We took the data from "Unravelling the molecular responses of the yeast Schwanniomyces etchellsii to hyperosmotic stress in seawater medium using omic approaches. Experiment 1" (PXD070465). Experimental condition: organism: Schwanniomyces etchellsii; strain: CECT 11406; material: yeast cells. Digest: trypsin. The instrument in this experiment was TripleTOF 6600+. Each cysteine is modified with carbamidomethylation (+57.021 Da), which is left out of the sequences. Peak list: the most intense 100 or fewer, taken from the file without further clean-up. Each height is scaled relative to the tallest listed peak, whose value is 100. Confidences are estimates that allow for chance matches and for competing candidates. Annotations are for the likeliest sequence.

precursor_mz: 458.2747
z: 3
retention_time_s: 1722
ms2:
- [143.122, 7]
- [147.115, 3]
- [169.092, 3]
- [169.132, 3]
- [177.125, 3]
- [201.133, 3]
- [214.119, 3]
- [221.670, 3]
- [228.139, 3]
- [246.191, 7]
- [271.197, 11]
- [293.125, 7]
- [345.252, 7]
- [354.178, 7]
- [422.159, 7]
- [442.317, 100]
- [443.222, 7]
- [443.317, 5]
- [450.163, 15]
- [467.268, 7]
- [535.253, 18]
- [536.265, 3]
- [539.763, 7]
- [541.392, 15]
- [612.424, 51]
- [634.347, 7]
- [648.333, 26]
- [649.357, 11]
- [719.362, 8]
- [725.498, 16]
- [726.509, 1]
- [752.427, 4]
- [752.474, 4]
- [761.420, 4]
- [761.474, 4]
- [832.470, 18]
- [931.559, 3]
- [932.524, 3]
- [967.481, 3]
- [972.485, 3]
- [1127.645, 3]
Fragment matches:
612.424,y6+
648.333,b5+
832.470,b7+
535.253,b4+
725.498,y7+
271.197,y5++
345.252,y3+
761.420,b6+
1127.645,b10+
147.115,y1+
Rank 1: IYEELLAVPVVK
Confidence: probable
PTMs: none; Theoretical neutral mass: 1371.8014 Da; Precursor error: +0.7 ppm; Backbone bonds with an ion: 7 of 11; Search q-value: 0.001